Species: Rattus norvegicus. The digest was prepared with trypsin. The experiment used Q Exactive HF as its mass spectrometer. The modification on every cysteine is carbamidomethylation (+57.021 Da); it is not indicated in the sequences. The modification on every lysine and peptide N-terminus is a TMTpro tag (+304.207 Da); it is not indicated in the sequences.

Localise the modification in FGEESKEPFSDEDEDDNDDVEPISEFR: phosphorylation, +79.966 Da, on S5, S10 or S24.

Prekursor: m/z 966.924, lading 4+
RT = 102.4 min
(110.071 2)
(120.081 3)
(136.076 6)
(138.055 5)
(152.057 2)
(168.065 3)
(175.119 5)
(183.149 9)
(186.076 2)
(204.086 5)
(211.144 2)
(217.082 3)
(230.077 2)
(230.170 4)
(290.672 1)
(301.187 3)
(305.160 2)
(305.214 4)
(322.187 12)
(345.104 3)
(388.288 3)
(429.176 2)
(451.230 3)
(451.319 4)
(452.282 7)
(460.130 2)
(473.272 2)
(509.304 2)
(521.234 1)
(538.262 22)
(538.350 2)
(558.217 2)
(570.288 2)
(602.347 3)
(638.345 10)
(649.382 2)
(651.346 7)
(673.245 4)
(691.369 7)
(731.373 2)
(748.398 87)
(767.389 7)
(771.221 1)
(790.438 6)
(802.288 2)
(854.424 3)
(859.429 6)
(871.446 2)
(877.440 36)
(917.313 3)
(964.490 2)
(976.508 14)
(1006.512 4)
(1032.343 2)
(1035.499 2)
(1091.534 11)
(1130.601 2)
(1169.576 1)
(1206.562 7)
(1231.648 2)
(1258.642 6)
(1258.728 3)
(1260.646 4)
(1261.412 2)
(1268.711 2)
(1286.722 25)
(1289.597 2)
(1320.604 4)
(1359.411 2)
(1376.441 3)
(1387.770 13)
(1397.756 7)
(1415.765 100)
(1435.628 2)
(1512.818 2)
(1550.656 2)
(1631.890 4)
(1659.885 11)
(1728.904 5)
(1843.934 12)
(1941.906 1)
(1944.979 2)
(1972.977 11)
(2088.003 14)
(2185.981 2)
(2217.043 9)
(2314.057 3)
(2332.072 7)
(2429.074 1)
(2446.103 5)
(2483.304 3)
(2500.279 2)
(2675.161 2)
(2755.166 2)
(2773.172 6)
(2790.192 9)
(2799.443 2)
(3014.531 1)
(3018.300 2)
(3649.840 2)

The site is S10, that is, FGEESKEPFS[+79.9663]DEDEDDNDDVEPISEFR. Compatible with b6 at 1286.722, b7 at 1415.765 and b9 at 1659.885: S10. Not compatible: S5. Ion evidence (y4 at 538.262, y7 at 877.440 and y8 at 976.508) fits S10, not S24.

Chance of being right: 0.99
Matched peaks: 175.119 (y1) | 322.187 (y2) | 451.230 (y3) | 538.262 (y4) | 651.346 (y5) | 748.398 (y6) | 877.440 (y7) | 976.508 (y8) | 1091.534 (y9) | 1206.562 (y10) | 1320.604 (y11) | 1435.628 (y12) | 1550.656 (y13) | 452.282 (b1) | 509.304 (b2) | 638.345 (b3) | 767.389 (b4) | 854.424 (b5) | 1286.722 (b6) | 1415.765 (b7) | 1512.818 (b8) | 1659.885 (b9) | 1941.906 (b11) | 2185.981 (b13) | 305.160 (y2-NH3) | 521.234 (y4-NH3) | 731.373 (y6-NH3) | 859.429 (y7-H2O) | 1268.711 (b6-H2O) | 1397.756 (b7-H2O) | 1728.904 (b10-H3PO4) | 1843.934 (b11-H3PO4) | 1972.977 (b12-H3PO4) | 2088.003 (b13-H3PO4) | 2217.043 (b14-H3PO4) | 2332.072 (b15-H3PO4) | 1258.728 (a6) | 1387.770 (a7) | 1631.890 (a9) | 183.149 (int(PI-CO)) | 211.144 (int(PI)) | 217.082 (int(ES)) | 230.077 (int(DN)) | 345.104 (int(DDN)) | 460.130 (int(DDND)) | 649.382 (int(ESK)) | 771.221 (int(PFS[+79.9663]DED)) | 120.081 (immonium F) | 305.214 (whole tag)